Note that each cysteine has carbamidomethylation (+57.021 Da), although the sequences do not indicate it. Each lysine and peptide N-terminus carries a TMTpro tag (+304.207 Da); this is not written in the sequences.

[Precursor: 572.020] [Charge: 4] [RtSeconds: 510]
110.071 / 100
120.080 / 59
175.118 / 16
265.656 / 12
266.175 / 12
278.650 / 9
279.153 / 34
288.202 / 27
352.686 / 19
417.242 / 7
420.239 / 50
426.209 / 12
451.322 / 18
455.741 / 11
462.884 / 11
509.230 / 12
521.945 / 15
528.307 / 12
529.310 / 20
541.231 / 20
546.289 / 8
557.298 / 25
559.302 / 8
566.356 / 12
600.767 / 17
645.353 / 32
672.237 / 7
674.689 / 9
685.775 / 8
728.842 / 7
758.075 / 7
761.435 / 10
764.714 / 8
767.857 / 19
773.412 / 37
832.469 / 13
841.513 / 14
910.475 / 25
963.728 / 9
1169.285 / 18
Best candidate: DHFM[Oxidation]DDFFHQVEEIR - firm
Modifications: oxidation on M4 | Formula: C96[13C]7H146N24[15N]2O31S | Calculated monoisotopic mass: 2284.0544 Da | Matched intensity: 65% | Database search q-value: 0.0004 | Organism: Homo sapiens | Stretches of unproven order: none
Explained peaks:
110.071  imm. H
120.080  imm. F
175.118  y1
279.153  b2 2+
288.202  y2
352.686  b3 2+
417.242  y3
420.239  b1
426.209  b4 2+
455.741  y7 2+
529.310  a2
541.231  b6 2+
546.289  y4
557.298  b2
645.353  y5
773.412  y6
910.475  y7

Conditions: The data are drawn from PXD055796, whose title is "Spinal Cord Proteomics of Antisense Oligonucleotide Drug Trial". Sample: Homo sapiens. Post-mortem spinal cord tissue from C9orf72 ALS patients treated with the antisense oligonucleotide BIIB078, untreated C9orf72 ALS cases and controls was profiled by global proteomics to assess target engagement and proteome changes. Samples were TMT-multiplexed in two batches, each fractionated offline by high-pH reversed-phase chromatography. Conditions of this sample: run type: fraction series; material: spinal cord tissue; extract: high-pH reversed-phase peptide fraction; fraction: 62. The protein sample was treated with trypsin for digestion. Acquisition details: instrument Orbitrap Astral, fragmentation HCD.